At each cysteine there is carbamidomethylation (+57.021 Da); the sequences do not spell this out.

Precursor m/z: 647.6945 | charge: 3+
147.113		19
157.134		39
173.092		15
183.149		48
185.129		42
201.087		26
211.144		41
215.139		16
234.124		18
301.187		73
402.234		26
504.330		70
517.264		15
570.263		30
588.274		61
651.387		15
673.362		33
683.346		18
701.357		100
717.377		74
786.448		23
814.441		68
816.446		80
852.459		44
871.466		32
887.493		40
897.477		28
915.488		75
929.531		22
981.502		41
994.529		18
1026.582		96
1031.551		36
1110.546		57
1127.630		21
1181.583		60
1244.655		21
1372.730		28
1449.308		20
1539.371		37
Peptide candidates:
  RESQSILTPLVSLDTPGK | 0.99
Modified residues: none; Elemental formula: C84H145N23O29; Error: +2.0 ppm; Cleavages seen: 11 of 17
Fragment matches: y1 at 147.113, int. PL-CO at 183.149, int. PL at 211.144, int. LT at 215.139, y3 at 301.187, y4 at 402.234, y5 at 517.264, b5-H2O at 570.263, b5 at 588.274, a6 at 673.362, b6-H2O at 683.346, b6 at 701.357, y7 at 717.377, a7 at 786.448, b7 at 814.441, y8 at 816.446, a8 at 887.493, b8-H2O at 897.477, b8 at 915.488, y9 at 929.531, b9-H2O at 994.529, y10 at 1026.582, y11 at 1127.630
Probably co-isolated: IAEESNFPFIK (2+, m/z 647.84): b2 at 185.129, y5 at 651.387, y7 at 852.459, y8 at 981.502, y9 at 1110.546, y10 at 1181.583

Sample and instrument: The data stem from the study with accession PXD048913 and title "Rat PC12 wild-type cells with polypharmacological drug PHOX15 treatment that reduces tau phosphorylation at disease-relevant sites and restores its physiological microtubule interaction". Derived from Rattus norvegicus. Enzymatic digestion was performed using trypsin. The experiment used Q Exactive as its mass spectrometer.